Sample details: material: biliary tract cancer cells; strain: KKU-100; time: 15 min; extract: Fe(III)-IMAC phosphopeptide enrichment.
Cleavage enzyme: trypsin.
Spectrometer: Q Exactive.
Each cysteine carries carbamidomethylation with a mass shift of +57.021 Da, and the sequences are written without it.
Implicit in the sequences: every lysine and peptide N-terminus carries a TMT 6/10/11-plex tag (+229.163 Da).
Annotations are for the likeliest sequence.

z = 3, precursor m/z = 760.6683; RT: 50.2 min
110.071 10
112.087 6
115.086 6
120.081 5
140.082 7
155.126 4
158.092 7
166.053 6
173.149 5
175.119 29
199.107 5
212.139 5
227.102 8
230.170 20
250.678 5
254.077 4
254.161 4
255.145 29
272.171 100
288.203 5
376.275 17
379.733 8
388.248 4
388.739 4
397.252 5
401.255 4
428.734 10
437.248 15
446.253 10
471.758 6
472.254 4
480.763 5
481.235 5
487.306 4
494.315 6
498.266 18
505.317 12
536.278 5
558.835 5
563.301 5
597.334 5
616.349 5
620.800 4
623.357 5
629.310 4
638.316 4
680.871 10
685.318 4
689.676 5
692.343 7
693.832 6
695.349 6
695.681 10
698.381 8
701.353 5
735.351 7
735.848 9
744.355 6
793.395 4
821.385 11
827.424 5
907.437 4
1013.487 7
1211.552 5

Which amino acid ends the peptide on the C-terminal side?
R (arginine).

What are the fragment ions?
175.119: y1 +R, 272.171: y2 +P, 498.266: y4 +PE, 597.334: y5 +V, 698.381: y6 +T, 827.424: y7 +E, 1013.487: y9 +GE, 158.092: y1-NH3, 254.161: y2-H2O, 255.145: y2-NH3, 481.235: y4-NH3, 1211.552: y11-H3PO4, 379.733: b4-H3PO4²⁺, 437.248: b5-H3PO4²⁺, 199.107: internal PE-CO, 227.102: internal PE, 112.087: imm R-NH3, 120.081: imm F, 230.170: intact tag

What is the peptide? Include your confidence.
RRFS(ph)DS(ph)EGEETVPEPR
Probability correct: 95%
Could also be: nothing close